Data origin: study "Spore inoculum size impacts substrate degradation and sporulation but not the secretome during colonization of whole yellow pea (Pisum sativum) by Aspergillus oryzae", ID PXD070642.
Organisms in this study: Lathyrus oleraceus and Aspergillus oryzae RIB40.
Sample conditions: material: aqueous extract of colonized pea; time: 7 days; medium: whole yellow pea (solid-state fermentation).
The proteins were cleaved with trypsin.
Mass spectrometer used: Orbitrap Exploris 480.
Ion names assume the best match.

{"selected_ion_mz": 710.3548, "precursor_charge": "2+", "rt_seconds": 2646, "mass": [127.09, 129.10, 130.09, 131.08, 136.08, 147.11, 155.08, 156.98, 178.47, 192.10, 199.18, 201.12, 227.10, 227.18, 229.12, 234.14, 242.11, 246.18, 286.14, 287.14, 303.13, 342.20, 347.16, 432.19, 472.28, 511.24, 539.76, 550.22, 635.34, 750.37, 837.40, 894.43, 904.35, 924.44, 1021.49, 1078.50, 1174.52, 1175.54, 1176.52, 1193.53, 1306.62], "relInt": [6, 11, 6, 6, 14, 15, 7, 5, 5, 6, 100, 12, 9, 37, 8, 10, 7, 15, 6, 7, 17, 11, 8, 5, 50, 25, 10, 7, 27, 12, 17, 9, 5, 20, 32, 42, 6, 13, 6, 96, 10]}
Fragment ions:
199.18 a2
1193.53 y11
472.28 y4
1078.50 y10
227.18 b2
1021.49 y9
635.34 y5
511.24 y9++
924.44 y8
837.40 y7
246.18 y2
147.11 y1
136.08 imm Y
1175.54 y11-H2O
750.37 y6
201.12 int(LD-CO)
129.10 y1-H2O
342.20 b3
1306.62 y12
539.76 y10++
227.10 int(PE)
229.12 int(LD)
155.08 int(GP)
242.11 int(GPS)
130.09 y1-NH3
1174.52 b11
286.14 int(LDG)
1176.52 y11-NH3
127.09 int(GP-CO)
Proposed peptides:
  LLDGPSSDYPEVK | 0.99
Chemical formula: C63H98N14O23; Calculated monoisotopic mass: 1418.6929 Da; Mass error: +1.5 ppm; Backbone bonds with an ion: 11 of 12; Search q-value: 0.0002